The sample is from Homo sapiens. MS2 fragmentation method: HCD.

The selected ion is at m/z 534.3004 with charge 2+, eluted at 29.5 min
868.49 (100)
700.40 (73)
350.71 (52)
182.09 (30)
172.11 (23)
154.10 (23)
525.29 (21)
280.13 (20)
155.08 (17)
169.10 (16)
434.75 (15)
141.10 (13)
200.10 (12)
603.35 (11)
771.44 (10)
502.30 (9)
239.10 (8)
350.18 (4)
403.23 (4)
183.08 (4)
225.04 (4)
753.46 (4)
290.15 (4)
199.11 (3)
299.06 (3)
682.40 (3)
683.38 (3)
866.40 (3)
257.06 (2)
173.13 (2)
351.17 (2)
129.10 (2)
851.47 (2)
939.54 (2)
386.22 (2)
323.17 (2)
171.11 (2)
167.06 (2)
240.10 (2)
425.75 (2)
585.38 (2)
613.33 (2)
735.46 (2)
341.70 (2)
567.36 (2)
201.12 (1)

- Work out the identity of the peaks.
  internal AP-28 (141.10); internal AP (169.10); internal PT-28 (171.11); a2 (172.11); internal TV-28 (173.13); b2-18 (182.09); b2-17 (183.08); internal PT (199.11); b2 (200.10); internal TV (201.12); b3-17 (280.13); y2 (290.15); y6-18^2 (341.70); b4-18 (350.18); y6^2 (350.71); b4-17 (351.17); y7^2 (386.22); y3 (403.23); y8-18^2 (425.75); y8^2 (434.75); y4 (502.30); precursor-18^2 (525.29); internal PTVIR (567.36); y5 (603.35); y6-17 (683.38); y6 (700.40); y7 (771.44); y8-17 (851.47); y8 (868.49); y9 (939.54)

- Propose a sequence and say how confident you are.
  QAPAPTVIRD (confident, 99%)

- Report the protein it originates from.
  Chromatin assembly factor 1 subunit B (CHAF1B, Q13112), residues 439 to 448.

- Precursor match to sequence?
  With a calculated m/z of 534.2958, the error comes to +8.6 ppm.

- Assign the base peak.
  m/z 868.49 is identified as y8, representing the last 8 residues (PAPTVIRD), charge 1+.